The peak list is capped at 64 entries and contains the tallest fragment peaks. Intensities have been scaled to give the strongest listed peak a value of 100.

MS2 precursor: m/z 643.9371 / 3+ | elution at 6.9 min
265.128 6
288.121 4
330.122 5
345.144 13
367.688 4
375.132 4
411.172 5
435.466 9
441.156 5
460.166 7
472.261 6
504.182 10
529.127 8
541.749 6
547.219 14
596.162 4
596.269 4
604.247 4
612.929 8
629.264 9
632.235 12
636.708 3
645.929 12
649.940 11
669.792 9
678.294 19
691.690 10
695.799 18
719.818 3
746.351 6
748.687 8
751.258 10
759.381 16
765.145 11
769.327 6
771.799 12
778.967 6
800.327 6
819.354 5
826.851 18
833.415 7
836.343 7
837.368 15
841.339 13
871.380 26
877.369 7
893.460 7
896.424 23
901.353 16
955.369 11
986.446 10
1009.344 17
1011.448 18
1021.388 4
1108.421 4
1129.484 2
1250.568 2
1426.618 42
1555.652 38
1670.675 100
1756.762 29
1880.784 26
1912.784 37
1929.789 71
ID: [Carbamidomethyl]-MADEAGSEADHEGTHSTK (75%); or M[Carbamidomethyl]ADEAGSEADHEGTHSTK (10%)
The peaks do not settle the modification site.
Protein: Fibrinogen alpha chain (FGA, P02671) | Protein positions: 603-620
Ion assignments for the first candidate:
mz,ion
288.121,int SEA
375.132,b3
504.182,b4
541.749,y10++
632.235,b6
669.792,y13-NH3++
678.294,y13++
769.327,y15-H2O++
826.851,y16-H2O++
871.380,y17++
896.424,y8
1011.448,y9
1426.618,y14
1555.652,y15
1670.675,y16
1929.789,precursor

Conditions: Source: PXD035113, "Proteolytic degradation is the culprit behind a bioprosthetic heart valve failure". Source species: Homo sapiens. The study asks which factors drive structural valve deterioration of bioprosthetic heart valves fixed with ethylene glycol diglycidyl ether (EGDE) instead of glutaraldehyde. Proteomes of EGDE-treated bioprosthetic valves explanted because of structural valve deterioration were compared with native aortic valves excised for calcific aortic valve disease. Proteolysis: trypsin. The measurements were made on maXis.